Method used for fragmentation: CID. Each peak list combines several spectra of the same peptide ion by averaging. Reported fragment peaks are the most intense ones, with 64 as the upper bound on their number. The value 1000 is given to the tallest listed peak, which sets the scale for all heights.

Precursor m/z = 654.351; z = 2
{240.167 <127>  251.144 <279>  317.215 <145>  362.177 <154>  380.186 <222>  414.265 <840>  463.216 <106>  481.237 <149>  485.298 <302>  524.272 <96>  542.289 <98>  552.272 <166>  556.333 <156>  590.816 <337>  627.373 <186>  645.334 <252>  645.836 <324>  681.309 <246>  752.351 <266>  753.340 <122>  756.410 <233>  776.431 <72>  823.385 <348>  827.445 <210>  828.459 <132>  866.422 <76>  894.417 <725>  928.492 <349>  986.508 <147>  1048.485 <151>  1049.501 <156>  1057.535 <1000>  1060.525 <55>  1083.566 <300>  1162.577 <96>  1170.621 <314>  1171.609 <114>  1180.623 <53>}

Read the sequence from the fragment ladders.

Precursor m/z = 654.351, charge = 2+, neutral mass = 1306.687 Da.

With water plus a proton (19.018) as the starting point, the y ladder from the C-terminus reads:
y(n) 317.215: +298.197 = a gap, left open
y(n) 414.265: +97.050 = P
y(n) 485.298: +71.033 = A
y(n) 556.333: +71.035 = A
y(n) 627.373: +71.040 = A
y(n) 756.410: +129.037 = E
y(n) 827.445: +71.035 = A
y(n) 928.492: +101.047 = T
y(n) 1057.535: +129.043 = E
y(n) 1170.621: +113.086 = L/I
Intact peptide (MH+) less the final y ion: 137.07 = H

With a proton (1.007) as the starting point, the b ladder from the N-terminus reads:
b2 251.144: +250.137 = a mass that would fit H + L/I
b3 380.186: +129.042 = E
b4 481.237: +101.051 = T
b5 552.272: +71.035 = A
b6 681.309: +129.037 = E
b7 752.351: +71.042 = A
b8 823.385: +71.034 = A
b9 894.417: +71.032 = A
b11 1048.485: +154.068 = a mass that would fit G + P
From the end of the b ladder to the whole peptide (MH+, less water): 241.20 = a gap, left open

Across the two ladders, b 1048.485 to the complement of y 317.215: 57.00 = G

These steps get as far as HLETAEAAAPG[241.20], leaving the gaps open. Any L could be I.

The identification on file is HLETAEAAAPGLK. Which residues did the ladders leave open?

Gap 241.20 -> LK (241.179)
Peptide mass: 1306.688 Da (calculated).

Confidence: firm
Peak labels: 251.144 [b2] | 317.215 [y3] | 362.177 [b3-H2O] | 380.186 [b3] | 414.265 [y4] | 463.216 [b4-H2O] | 481.237 [b4] | 485.298 [y5] | 524.272 [a5] | 552.272 [b5] | 556.333 [y6] | 627.373 [y7] | 645.334 [prec-H2O 2+] | 645.836 [prec-NH3 2+] | 681.309 [b6] | 752.351 [b7] | 756.410 [y8] | 823.385 [b8] | 827.445 [y9] | 828.459 [y9 iso1] | 866.422 [a9] | 894.417 [b9] | 928.492 [y10] | 1048.485 [b11] | 1049.501 [b11 iso1] | 1057.535 [y11] | 1170.621 [y12] | 1171.609 [y12 iso1]